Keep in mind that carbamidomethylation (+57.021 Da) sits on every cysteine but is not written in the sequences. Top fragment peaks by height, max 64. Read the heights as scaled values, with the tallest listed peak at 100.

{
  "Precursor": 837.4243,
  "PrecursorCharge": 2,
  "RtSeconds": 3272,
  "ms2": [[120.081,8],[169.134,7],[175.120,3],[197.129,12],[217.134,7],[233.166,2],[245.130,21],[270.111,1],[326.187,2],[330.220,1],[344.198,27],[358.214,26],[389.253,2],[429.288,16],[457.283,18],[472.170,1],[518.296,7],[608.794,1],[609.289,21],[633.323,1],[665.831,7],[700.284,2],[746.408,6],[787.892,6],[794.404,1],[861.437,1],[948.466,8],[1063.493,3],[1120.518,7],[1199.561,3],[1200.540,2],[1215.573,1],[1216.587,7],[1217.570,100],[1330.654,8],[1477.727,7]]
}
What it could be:
1. VPFLPGDSDLDQ[Deamidated]LTR [99%]
PTMs: deamidation on Q12 | Molecular formula: C74H116N18O26 | Explained intensity: 96% | Cleavages seen: 13 of 14 | Protein: Cyclin-dependent kinase 7 (CDK7, P50613) | Location: 210-224 | Taxon: Homo sapiens | Residues the ladder does not order: L13-T14
Identified fragments:
mz,ion
120.081,imm F
169.134,a2
175.120,y1
197.129,b2
217.134,int PF-CO
245.130,int PF
270.111,int PGD
326.187,b3-H2O
344.198,b3
358.214,int PFL
389.253,y3
429.288,a4
457.283,b4
472.170,int PGDSD
518.296,y4
609.289,y11++
633.323,y5
665.831,y12++
746.408,y6
787.892,y14++
861.437,y7
948.466,y8
1063.493,y9
1120.518,y10
1199.561,y11-H2O
1200.540,y11-NH3
1217.570,y11
1330.654,y12
1477.727,y13

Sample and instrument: The sample was prepared from Homo sapiens. Protease used: trypsin. The fragments were produced by HCD.